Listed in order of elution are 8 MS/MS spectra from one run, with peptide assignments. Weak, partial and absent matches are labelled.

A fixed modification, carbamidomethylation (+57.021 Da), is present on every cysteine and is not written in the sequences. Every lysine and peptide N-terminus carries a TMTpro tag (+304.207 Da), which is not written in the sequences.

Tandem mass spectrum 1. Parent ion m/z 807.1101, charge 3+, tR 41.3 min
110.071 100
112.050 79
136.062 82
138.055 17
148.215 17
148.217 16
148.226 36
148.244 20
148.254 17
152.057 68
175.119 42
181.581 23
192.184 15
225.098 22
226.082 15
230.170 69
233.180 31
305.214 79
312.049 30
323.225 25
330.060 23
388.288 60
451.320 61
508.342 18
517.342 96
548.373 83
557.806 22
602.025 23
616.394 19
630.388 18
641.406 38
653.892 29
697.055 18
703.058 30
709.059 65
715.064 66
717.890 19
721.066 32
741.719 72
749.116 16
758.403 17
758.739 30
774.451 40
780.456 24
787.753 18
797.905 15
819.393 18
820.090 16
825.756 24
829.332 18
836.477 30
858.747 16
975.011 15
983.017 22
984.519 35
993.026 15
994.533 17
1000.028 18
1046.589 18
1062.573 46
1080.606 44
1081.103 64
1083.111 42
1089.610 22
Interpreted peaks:
- y1 +K, 451.320
- y2 +G, 508.342
- y6, 836.477
- y8 +PE, 1062.573
- b4-H3PO4++, 517.342
- b6-H3PO4++, 630.388
- precursor-H3PO4+++, 774.451
- tag ion, 305.214
ID: RKAS[+79.9663]PEPEGEAAGK - 0.90
Backbone bonds with an ion: 4 of 13; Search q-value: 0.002

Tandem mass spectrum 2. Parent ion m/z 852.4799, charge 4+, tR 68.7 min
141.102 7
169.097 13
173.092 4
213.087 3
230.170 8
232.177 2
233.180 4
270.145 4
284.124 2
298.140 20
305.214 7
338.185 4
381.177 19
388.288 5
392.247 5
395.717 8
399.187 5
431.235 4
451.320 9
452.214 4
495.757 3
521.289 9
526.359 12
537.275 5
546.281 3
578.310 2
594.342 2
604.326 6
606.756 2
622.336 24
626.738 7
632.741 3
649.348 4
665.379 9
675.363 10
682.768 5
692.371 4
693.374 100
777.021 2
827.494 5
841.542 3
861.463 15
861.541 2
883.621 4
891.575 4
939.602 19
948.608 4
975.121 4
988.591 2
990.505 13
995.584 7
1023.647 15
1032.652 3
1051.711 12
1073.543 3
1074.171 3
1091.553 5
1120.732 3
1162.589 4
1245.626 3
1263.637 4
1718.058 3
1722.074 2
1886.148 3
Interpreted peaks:
- y1 +K, 451.320
- y2 +K, 883.621
- y4 +PA, 1051.711
- y4++, 526.359
- y9++, 988.591
- b1 +S, 392.247
- b2 +E, 521.289
- b3 +T, 622.336
- b4 +A, 693.374
- b6 +PA, 861.463
- b7 +E, 990.505
- b8 +T, 1091.553
- b9 +A, 1162.589
- b10 +T, 1263.637
- y5-H3PO4, 1120.732
- y6-H3PO4++, 777.021
- y7-H3PO4++, 841.542
- y9-H3PO4++, 939.602
- y10-H3PO4++, 975.121
- y11-H3PO4++, 1023.647
- y12-H3PO4++, 1074.171
- b3-H2O, 604.326
- b4-H2O, 675.363
- b8-H2O, 1073.543
- b10-H2O, 1245.626
- a3, 594.342
- a4, 665.379
- int AP-CO, 141.102
- int AP, 169.097
- int TA, 173.092
- int TAP, 270.145
- int PAE, 298.140
- int ETAP, 399.187
- tag ion, 305.214
ID: SETAPAETATPAPVEKS[+79.9663]PAKK - 0.99
Backbone bonds with an ion: 13 of 20; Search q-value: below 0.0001

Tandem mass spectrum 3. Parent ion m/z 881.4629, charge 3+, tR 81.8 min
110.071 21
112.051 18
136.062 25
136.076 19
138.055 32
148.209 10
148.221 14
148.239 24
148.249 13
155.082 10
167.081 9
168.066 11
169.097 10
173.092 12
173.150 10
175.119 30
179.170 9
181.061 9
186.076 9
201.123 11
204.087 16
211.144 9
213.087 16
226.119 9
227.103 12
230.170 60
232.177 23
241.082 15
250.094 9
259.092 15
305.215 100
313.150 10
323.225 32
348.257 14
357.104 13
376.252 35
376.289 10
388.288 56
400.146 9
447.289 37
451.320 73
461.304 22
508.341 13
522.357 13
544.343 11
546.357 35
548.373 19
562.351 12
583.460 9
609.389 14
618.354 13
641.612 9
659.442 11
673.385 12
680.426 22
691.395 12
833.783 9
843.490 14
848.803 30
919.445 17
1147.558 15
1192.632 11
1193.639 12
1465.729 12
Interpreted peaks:
- y1 +K, 451.320
- y2 +A, 522.357
- y3 +S, 609.389
- y4 +A, 680.426
- b1 +A, 376.252
- b2 +A, 447.289
- b3 +V, 546.357
- b4 +L, 659.442
- b6-H3PO4, 843.490
- a1, 348.257
- precursor-H3PO4+++, 848.803
- int EEK-H2O, 673.385
- int EEK, 691.395
- tag ion, 305.215
ID: AAVLS[+79.9663]DSEDEEKASAK - 0.90; else AAVLSDS[+79.9663]EDEEKASAK - 0.10
These differ only in where the modification sits.
Backbone bonds with an ion: 8 of 15; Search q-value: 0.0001

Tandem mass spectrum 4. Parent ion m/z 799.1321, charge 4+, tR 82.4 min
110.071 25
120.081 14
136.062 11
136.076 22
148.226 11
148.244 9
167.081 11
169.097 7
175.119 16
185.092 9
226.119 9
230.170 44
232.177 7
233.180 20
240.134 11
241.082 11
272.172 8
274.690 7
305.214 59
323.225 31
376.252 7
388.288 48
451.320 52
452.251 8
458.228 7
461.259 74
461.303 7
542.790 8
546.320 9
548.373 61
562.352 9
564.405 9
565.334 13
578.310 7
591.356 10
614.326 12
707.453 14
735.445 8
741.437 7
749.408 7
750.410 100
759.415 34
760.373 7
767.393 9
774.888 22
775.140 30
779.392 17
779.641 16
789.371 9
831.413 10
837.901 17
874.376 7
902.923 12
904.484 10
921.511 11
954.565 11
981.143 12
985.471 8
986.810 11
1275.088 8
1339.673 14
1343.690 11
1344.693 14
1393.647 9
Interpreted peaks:
- y1 +K, 451.320
- y2 +P, 548.373
- y2++, 274.690
- b5, 921.511
- b5++, 461.259
- b6++ +Y, 542.790
- b7++ +A, 578.310
- b9 +ST, 1343.690
- b12++ +SED, 837.901
- b2-NH3, 591.356
- b5-NH3, 904.484
- b5-H2O++, 452.251
- Imm-F, 120.081
- Imm-Y, 136.076
- tag ion, 305.214
- b9 M+1, 1344.693
ID: RFPTDYASTSEDEFGSNRNS[+79.9663]PK - 0.70; else RFPTDYASTSEDEFGS[+79.9663]NRNSPK - 0.15
These differ only in where the modification sits.

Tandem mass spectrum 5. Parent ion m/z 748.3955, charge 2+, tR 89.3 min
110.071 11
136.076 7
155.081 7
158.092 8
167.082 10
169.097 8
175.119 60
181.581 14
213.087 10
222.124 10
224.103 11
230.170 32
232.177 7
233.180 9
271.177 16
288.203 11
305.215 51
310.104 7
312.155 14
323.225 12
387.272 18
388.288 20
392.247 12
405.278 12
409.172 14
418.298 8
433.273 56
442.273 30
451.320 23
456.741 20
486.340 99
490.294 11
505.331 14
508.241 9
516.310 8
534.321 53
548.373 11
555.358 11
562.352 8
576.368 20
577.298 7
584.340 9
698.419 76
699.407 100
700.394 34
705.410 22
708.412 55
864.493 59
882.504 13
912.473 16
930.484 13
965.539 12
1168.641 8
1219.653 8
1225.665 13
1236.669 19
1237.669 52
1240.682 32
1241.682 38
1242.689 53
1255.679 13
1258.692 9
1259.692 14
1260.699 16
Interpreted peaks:
- y1 +R, 175.119
- y2 +L, 288.203
- y3 +V, 387.272
- y4 +V, 486.340
- y6 +PD, 698.419
- b1 +Q, 433.273
- b2 +T, 534.321
- y1-NH3, 158.092
- y2-NH3, 271.177
- y5-NH3, 584.340
- y8-H3PO4, 864.493
- y9-H3PO4, 965.539
- b2-H2O, 516.310
- b4-H3PO4, 700.394
- b6-H3PO4, 912.473
- a1, 405.278
- precursor-H3PO4++, 699.407
- int PD, 213.087
- int PDV, 312.155
- tag ion, 305.215
ID: QTPS[+79.9663]PDVVLR - 0.98
Backbone bonds with an ion: 7 of 9

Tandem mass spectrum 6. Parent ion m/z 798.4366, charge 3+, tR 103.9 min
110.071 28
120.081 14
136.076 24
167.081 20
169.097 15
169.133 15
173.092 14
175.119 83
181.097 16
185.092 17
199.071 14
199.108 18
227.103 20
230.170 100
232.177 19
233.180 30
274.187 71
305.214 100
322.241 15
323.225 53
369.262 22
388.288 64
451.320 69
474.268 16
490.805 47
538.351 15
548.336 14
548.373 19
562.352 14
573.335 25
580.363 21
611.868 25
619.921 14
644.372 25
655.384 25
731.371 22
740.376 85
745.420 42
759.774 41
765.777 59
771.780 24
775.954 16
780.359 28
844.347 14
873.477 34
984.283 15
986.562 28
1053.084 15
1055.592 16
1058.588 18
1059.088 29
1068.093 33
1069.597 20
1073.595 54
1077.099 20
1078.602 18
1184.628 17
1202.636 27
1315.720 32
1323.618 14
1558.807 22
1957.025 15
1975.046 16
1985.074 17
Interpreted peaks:
- y1 +R, 175.119
- y2 +V, 274.187
- y4 +AE, 474.268
- y5 +V, 573.335
- y6 +A, 644.372
- y7 +T, 745.420
- y8 +Q, 873.477
- y9 +L, 986.562
- y10 +S, 1073.595
- y11 +E, 1202.636
- y12 +L, 1315.720
- b1++ +K, 369.262
- y10-H2O, 1055.592
- y11-H2O, 1184.628
- y15-H3PO4, 1558.807
- b4-H3PO4++, 490.805
- b6-H3PO4++, 611.868
- b7-H3PO4++, 655.384
- b9-H3PO4++, 775.954
- precursor-H3PO4+++, 765.777
- tag ion, 305.214
ID: KSSS[+79.9663]LESLQTAVAEVR - 0.75; else KSS[+79.9663]SLESLQTAVAEVR - 0.15
These differ only in where the modification sits.

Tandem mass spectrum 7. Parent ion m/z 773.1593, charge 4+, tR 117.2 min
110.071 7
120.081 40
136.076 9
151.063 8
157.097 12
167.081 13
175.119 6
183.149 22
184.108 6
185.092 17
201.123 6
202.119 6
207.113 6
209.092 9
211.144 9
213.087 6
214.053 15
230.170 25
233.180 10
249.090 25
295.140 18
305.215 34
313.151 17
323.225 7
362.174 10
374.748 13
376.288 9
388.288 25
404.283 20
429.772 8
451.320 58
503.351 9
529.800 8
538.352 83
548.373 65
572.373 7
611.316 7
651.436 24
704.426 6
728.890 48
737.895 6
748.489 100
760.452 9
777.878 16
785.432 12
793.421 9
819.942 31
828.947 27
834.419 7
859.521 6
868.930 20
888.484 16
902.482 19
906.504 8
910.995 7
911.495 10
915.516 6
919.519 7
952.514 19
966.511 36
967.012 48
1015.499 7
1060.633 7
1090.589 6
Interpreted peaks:
- y1 +K, 451.320
- y2 +S, 538.352
- y3 +L, 651.436
- y4 +P, 748.489
- y4++, 374.748
- y7 +PSQ, 1060.633
- b1 +V, 404.283
- b2 +V, 503.351
- b12++, 777.878
- b13++ +L, 834.419
- b16++ +SFQ, 1015.499
- y5-NH3, 859.521
- y5-H2O++, 429.772
- b3-H3PO4, 572.373
- b7-H3PO4, 902.482
- b8-H3PO4++, 529.800
- b12-H3PO4++, 728.890
- b13-H3PO4++, 785.432
- b14-H3PO4++, 828.947
- b14-H2O++, 868.930
- b16-H3PO4++, 966.511
- a1, 376.288
- int PS-CO, 157.097
- int PS-H2O, 167.081
- int PL-CO, 183.149
- int PS, 185.092
- int LS, 201.123
- int PL, 211.144
- int QPS-H2O, 295.140
- int QPS, 313.151
- Imm-F, 120.081
- tag ion, 305.215
- b16-H3PO4++ M+1, 967.012
ID: VVS[+79.9663]SEGGRPSVDLSFQPSQPLSK - 0.80; else VVSS[+79.9663]EGGRPSVDLSFQPSQPLSK - 0.20
These differ only in where the modification sits.

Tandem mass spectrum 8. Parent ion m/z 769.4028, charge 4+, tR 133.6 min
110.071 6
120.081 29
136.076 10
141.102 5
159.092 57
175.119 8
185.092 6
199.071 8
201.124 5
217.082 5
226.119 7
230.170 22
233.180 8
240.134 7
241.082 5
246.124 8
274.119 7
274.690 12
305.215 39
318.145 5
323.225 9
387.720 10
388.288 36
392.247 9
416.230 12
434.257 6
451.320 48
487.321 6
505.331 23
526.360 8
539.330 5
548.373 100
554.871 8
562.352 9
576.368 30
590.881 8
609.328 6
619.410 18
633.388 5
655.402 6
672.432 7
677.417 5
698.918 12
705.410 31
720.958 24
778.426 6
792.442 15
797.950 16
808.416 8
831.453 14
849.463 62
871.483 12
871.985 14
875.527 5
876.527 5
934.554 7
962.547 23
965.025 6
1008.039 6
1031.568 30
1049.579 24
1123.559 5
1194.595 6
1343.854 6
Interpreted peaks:
- y1 +K, 451.320
- y2 +P, 548.373
- y2++, 274.690
- y3 +A, 619.410
- y4++ +K, 526.360
- y5++ +E, 590.881
- y6++ +E, 655.402
- y7++ +S, 698.918
- b1 +S, 392.247
- b2 +L, 505.331
- b3 +A, 576.368
- b4 +E, 705.410
- b5 +S, 792.442
- b6 +G, 849.463
- b7 +L, 962.547
- b8 +S, 1049.579
- y9-H3PO4++, 797.950
- y10-H3PO4++, 871.483
- y12-H3PO4++, 1008.039
- b2-H2O, 487.321
- b6-H2O, 831.453
- b8-H2O, 1031.568
- a4, 677.417
- a7, 934.554
- int ES-H2O, 199.071
- int LS, 201.124
- int ES, 217.082
- int SW-CO, 246.124
- int SW, 274.119
- int EK, 562.352
- int EKA, 633.388
- int SEEK, 778.426
- Imm-F, 120.081
- Imm-W, 159.092
- tag ion, 305.215
- y10-H3PO4++ M+1, 871.985
ID: SLAESGLSWFS[+79.9663]ESEEKAPK - 0.95
Backbone bonds with an ion: 15 of 18; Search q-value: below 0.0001

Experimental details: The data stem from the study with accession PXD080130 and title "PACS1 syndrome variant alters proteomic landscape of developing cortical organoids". The specimen is from Homo sapiens. Recorded for this sample: material: cortical organoids. The peptides result from digestion with trypsin. The measurements used Orbitrap Fusion Lumos as the mass spectrometer and HCD for fragmentation.